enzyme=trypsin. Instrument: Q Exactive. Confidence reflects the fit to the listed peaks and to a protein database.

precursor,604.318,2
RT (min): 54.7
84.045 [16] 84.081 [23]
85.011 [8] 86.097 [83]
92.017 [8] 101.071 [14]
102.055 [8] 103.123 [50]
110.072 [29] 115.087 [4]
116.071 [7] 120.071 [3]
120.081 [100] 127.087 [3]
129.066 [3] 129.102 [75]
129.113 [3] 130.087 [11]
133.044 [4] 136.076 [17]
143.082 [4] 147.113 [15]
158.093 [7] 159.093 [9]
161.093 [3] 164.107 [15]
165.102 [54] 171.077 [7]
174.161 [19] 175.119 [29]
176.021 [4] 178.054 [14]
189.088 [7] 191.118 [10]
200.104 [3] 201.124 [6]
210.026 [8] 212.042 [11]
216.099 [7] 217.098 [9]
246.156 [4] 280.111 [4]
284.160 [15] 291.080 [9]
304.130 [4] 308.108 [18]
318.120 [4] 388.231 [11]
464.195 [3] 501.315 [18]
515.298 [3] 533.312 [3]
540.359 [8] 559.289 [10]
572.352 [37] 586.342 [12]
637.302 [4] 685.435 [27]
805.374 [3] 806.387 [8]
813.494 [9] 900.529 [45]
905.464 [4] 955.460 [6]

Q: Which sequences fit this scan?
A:
1) FC(cam)SQLALAAAR	99%

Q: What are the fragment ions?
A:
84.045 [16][immonium Q-NH3] 84.081 [23][unknown]
85.011 [8][unknown] 86.097 [83][immonium L/I]
92.017 [8][unknown] 101.071 [14][immonium Q]
102.055 [8][unknown] 103.123 [50][unknown]
110.072 [29][unknown] 115.087 [4][AA-CO internal]
116.071 [7][unknown] 120.071 [3][unknown]
120.081 [100][immonium F] 127.087 [3][unknown]
129.066 [3][unknown] 129.102 [75][unknown]
129.113 [3][immonium R] 130.087 [11][unknown]
133.044 [4][immonium C(cam)] 136.076 [17][unknown]
143.082 [4][AA internal] 147.113 [15][unknown]
158.093 [7][y(1)-NH3] 159.093 [9][unknown]
161.093 [3][unknown] 164.107 [15][unknown]
165.102 [54][unknown] 171.077 [7][unknown]
174.161 [19][unknown] 175.119 [29][y(1)]
176.021 [4][unknown] 178.054 [14][unknown]
189.088 [7][unknown] 191.118 [10][unknown]
200.104 [3][unknown] 201.124 [6][unknown]
210.026 [8][unknown] 212.042 [11][unknown]
216.099 [7][SQ internal] 217.098 [9][unknown]
246.156 [4][y(2)] 280.111 [4][a(2)]
284.160 [15][unknown] 291.080 [9][unknown]
304.130 [4][unknown] 308.108 [18][b(2)]
318.120 [4][unknown] 388.231 [11][y(4)]
464.195 [3][unknown] 501.315 [18][y(5)]
515.298 [3][unknown] 533.312 [3][unknown]
540.359 [8][unknown] 559.289 [10][unknown]
572.352 [37][y(6)] 586.342 [12][unknown]
637.302 [4][unknown] 685.435 [27][y(7)]
805.374 [3][unknown] 806.387 [8][unknown]
813.494 [9][y(8)] 900.529 [45][y(9)]
905.464 [4][unknown] 955.460 [6][unknown]

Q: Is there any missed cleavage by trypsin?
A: Missed sites: 0.

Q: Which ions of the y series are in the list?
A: y1, y2, y4, y5, y6, y7, y8 and y9.

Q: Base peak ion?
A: At m/z 120.081: immonium F, corresponding to the immonium ion of phenylalanine.